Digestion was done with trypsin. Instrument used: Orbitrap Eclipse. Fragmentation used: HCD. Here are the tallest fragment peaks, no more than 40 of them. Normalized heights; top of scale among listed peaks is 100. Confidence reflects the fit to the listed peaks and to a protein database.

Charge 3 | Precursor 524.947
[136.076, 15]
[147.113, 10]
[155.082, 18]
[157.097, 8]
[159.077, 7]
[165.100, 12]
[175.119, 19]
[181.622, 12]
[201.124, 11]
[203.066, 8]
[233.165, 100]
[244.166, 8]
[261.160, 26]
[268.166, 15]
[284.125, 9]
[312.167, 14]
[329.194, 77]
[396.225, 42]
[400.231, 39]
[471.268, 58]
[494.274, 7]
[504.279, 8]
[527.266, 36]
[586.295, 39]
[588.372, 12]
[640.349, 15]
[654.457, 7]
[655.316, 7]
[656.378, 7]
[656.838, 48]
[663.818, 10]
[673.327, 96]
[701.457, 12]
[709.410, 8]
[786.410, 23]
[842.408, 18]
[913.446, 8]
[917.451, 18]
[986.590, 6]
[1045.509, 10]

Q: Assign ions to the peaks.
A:
175.119 y1 +R
329.194 y3 +PG
165.100 y3(2+)
400.231 y4 +A
471.268 y5 +A
586.295 y6 +D
673.327 y7 +S
786.410 y8 +L
917.451 y9 +M
1045.509 y10 +Q
656.838 y13(2+) +PGL
261.160 b2 +FI
656.378 b6
312.167 y3-NH3
655.316 y7-H2O
233.165 a2
155.082 int(PG)
201.124 int(LS)
203.066 int(SD)
268.166 int(IPG)
396.225 int(PGLQ)
527.266 int(PGLQM)
640.349 int(PGLQML)

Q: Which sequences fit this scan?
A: FIPGLQMLSDAAPGR [near certain, 99%]